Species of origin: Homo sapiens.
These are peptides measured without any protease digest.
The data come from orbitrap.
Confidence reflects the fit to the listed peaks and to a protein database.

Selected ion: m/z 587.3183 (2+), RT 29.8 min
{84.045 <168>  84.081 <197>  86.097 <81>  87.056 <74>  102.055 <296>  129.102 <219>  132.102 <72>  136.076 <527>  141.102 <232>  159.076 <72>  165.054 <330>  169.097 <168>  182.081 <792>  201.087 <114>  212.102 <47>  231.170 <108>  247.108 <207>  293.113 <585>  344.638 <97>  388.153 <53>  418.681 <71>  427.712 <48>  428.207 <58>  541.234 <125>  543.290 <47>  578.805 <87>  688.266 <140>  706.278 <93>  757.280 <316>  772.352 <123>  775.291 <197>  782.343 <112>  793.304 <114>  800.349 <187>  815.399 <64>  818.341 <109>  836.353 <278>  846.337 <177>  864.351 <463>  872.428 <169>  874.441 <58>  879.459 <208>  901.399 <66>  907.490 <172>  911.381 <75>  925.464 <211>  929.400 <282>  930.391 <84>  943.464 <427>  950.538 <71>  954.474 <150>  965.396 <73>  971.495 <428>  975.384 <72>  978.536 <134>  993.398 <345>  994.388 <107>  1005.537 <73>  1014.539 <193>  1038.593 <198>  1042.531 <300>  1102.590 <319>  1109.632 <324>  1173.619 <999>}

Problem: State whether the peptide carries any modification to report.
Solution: Yes, as follows: oxidation on M6.

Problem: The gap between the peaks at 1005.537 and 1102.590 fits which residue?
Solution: The spacing comes out at 97.053. That corresponds to proline (P), residue mass 97.053.

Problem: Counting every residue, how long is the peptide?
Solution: Residues: 10.

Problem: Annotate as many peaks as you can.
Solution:
84.045,imm(E-H2O)
84.081,imm(K-NH3)
86.097,imm(L/I)
87.056,imm(N)
102.055,imm(E)
132.102,y1
141.102,a2
169.097,b2
231.170,y2
543.290,y9-NH3++
578.805,parent-NH3++
815.399,b7
943.464,b8
978.536,b9-CH4SO
1005.537,y8
1014.539,a9
1038.593,y9-CH4SO
1042.531,b9
1102.590,y9
1173.619,parent

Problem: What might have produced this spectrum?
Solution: APNEKM[+15.9949]KQVL
Confidence: confident

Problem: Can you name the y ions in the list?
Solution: y1, y2, y8 and y9.

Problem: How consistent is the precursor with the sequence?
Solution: That is an error of -0.3 ppm, since the calculated m/z is 587.3184.